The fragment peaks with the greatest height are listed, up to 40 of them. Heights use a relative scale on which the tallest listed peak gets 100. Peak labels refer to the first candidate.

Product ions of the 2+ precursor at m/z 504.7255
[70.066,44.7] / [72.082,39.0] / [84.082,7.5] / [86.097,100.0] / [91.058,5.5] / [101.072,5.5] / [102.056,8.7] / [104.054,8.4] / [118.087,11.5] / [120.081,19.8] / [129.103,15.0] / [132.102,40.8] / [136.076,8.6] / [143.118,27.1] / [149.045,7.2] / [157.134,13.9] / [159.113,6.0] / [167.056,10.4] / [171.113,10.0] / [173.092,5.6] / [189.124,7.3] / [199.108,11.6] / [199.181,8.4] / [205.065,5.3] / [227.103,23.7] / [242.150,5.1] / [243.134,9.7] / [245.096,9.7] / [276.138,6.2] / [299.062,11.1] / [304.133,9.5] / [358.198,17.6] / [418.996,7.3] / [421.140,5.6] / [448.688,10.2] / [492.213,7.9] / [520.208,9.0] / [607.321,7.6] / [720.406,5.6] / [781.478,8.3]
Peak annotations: 132.102 = y1; 358.198 = y3; 421.140 = b4; 520.208 = b5; 243.134 = y2-H2O; 492.213 = a5; 199.108 = int. PE-CO; 205.065 = int. M[Oxidation]G; 227.103 = int. PE; 304.133 = int. M[Oxidation]GV; 70.066 = P immonium; 72.082 = V immonium; 86.097 = L/I immonium; 102.056 = E immonium; 104.054 = M immonium
Likeliest peptide: SEM[Oxidation]GVMPEI
Reliability: almost certain, 98%
Modifications: oxidation on M3 | Chemical formula: C41H69N9O16S2 | Calculated monoisotopic mass: 1007.4304 Da | Backbone bonds with an ion: 4 of 8 | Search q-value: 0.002 | From protein: ATP-dependent RNA helicase DDX1 (DDX1, Q92499) | Position in protein: 5-13 | Organism: Homo sapiens | Neutral mass: 1007.436 Da | Residues whose order the peaks leave open: S1-G4, P7-E8

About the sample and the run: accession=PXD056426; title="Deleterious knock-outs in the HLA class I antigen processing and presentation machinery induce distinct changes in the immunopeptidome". In terms of species, the sample is from Homo sapiens. Conditions of this sample: strain: HAP1; material: cultured cells; extract: HLA class I immunopeptides (W6/32 immunoprecipitation). Measurement was carried out with no protease digestion. Recorded with HCD fragmentation (instrument: Q Exactive HF).